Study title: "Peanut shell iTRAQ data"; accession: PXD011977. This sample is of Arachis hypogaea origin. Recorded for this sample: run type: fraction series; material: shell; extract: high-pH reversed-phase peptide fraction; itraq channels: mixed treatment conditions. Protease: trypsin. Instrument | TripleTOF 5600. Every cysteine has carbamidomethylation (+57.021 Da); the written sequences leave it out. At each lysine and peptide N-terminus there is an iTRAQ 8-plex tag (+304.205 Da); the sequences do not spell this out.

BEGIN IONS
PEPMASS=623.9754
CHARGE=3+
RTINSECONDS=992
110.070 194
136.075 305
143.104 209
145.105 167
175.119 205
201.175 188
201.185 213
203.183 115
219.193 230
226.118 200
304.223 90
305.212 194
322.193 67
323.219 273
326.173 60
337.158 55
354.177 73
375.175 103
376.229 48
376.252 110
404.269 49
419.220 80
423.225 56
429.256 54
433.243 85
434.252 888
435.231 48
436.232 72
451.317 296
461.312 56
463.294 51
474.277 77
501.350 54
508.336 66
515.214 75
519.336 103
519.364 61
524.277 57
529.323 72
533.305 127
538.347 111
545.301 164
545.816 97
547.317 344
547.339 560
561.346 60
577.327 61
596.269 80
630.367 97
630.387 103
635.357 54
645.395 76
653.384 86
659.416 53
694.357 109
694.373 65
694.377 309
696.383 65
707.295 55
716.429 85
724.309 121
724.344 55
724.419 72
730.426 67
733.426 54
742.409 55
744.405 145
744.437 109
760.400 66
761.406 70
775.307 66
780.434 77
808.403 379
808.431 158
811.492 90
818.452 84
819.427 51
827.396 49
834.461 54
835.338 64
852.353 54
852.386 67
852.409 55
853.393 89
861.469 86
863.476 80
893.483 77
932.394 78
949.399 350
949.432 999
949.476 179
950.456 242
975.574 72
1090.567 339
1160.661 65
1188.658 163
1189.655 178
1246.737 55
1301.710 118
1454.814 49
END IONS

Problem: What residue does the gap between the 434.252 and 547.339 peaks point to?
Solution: The gap equals 113.087 and corresponds to leucine or isoleucine (L/I), which has a residue mass of 113.084.

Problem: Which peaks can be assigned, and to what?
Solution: 175.119 = y1, 322.193 = y2, 436.232 = y3, 596.269 = y4, 724.309 = y5, 852.386 = y6, 949.432 = y7, 434.252 = b1, 547.339 = b2, 694.373 = b3, 808.431 = b4, 707.295 = y5-NH3, 835.338 = y6-NH3, 932.394 = y7-NH3, 529.323 = b2-H2O, 519.336 = a2, 354.177 = int(PQQ), 305.212 = intact tag

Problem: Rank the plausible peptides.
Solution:
  ELM[Oxidation]NLPQQCNFR: secure

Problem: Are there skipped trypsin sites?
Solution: Missed cleavages: none.